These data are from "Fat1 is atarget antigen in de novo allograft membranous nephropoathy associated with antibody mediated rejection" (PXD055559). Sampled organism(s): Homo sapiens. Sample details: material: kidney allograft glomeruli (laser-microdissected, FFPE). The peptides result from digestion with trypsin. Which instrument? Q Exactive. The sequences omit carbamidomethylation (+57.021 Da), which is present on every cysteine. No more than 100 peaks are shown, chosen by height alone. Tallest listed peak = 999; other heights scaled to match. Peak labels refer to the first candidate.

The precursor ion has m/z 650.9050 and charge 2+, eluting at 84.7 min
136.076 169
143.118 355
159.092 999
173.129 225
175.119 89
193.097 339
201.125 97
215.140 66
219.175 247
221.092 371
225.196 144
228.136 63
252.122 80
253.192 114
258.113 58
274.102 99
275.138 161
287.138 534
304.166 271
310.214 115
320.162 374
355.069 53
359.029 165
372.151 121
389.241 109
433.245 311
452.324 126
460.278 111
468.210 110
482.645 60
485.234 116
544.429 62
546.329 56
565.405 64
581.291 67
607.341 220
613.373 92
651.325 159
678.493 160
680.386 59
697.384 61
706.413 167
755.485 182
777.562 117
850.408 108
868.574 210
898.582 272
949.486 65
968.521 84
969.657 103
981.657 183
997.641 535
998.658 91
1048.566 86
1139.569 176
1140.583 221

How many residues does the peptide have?
It has 11 residues.

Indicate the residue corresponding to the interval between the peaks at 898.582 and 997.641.
The peaks are 99.059 apart, matching valine (V) with residue mass 99.068.

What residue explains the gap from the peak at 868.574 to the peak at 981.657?
Between the peaks lies a gap of 113.083, matching leucine or isoleucine (L/I), for which the residue mass is 113.084.

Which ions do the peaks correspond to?
immonium Y (136.076), immonium W (159.092), a2 (193.097), b2 (221.092), y2 (304.166), internal PLV (310.214), b3 (320.162), b4 (433.245), internal K[+14.0157]PLV (452.324), b5 (546.329), y5 (613.373), y6 (755.485), y7 (868.574), b8 (898.582), a9 (969.657), y8 (981.657), b9 (997.641)

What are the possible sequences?
GYVIIK[+14.0157]PLVWV
Confidence: 0.90
Other candidates: -